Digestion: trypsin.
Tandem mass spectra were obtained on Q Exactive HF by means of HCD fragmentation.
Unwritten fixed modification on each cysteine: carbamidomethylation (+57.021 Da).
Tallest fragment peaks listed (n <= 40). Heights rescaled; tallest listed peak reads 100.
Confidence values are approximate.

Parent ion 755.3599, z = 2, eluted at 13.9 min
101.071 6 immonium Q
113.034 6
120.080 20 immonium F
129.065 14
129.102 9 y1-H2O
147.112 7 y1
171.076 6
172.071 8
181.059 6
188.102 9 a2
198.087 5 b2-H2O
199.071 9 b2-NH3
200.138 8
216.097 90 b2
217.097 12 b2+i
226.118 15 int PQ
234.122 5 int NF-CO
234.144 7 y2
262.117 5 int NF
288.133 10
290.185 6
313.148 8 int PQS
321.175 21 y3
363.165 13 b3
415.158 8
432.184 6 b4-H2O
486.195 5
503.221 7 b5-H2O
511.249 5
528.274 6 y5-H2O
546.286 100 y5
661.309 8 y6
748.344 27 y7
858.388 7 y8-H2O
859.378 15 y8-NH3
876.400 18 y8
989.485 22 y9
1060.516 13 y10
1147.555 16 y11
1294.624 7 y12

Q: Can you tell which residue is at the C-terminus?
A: Lysine [K].

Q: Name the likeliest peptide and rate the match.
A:
1. TNFSALQSDPQSSK (secure)

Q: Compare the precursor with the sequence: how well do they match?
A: From the calculated m/z, 755.3626, an error of -3.6 ppm follows.

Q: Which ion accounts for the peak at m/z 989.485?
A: m/z 989.485, ion y9, the last 9 residues (LQSDPQSSK), charge 1+.

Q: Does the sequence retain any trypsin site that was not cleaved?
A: None.